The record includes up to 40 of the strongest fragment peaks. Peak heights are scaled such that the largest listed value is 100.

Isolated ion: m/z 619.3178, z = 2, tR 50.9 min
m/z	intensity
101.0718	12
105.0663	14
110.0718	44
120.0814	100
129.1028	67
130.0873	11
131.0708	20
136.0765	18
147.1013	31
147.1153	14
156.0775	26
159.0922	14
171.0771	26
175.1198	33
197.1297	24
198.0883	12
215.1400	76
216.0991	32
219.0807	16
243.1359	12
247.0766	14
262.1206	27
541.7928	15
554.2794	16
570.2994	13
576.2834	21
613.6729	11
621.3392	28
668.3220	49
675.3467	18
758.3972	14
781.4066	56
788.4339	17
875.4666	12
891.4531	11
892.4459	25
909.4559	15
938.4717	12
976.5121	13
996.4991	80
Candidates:
  FNTSLVDWQK (prob. 99%)
Modifications: none
Chemical formula: C57H84N14O17
Share of listed intensity explained: 30%
Cleavages seen: 6 of 9
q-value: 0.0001
Observed mass: 1236.621 Da
What each peak is: {"120.0814": "imm. F", "129.1028": "y(1)-H2O", "262.1206": "b(2)", "576.2834": "y(4)", "675.3467": "y(5)", "788.4339": "y(6)", "159.0922": "imm. W", "147.1153": "y(1)", "976.5121": "y(8)", "101.0718": "imm. Q", "875.4666": "y(7)", "130.0873": "y(1)-NH3"}
Likely co-fragmented peptide: EISQLNTMFR, 2+, precursor 619.82. Ions: y(1) 175.1198, b(2) 243.1359, y(4) 554.2794, y(5) 668.3220, y(6) 781.4066, y(8) 996.4991

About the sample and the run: The sample is from Saccharomyces cerevisiae. The sample: material: mitochondria; genotype: fmp40 deletion; method: Orbitrap Exploris 480, DDA positive mode. The peptides result from digestion with trypsin. The method of fragmentation was HCD.